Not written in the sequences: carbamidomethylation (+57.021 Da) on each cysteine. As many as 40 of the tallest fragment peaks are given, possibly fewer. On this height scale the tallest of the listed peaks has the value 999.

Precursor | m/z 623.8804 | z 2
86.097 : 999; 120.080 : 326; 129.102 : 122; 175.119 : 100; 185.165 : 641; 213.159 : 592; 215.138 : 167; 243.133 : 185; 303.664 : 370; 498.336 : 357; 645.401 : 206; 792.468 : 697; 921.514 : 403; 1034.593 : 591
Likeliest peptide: LVLEFFPLLR (99%)
PTMs: none; Calculated mass: 1245.7485 Da; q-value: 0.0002; Order not fixed by the main ion series: L1-V2, P7-L9
Fragment annotation:
* 86.10 = imm. L/I
* 792.47 = y(6)+
* 185.17 = a(2)+
* 213.16 = b(2)+
* 1034.59 = y(8)+
* 921.51 = y(7)+
* 498.34 = y(4)+
* 120.08 = imm. F
* 645.40 = y(5)+
* 243.13 = internal LE
* 215.14 = internal LE-CO
* 175.12 = y(1)+

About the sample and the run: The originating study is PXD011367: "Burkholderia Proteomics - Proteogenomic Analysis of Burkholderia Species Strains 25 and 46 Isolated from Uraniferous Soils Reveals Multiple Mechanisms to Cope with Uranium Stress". The biological source of the sample is Burkholderia sp. H5.7(2011). Recorded for this sample: strain: SRS-46; genome: SAMN08567954; material: cells; treatment: uranyl nitrate; dose: 1000 µM uranium; time: 1 day; medium: 4 M medium with 0.04% yeast extract. The proteins were cleaved with trypsin. MS used: Q Exactive.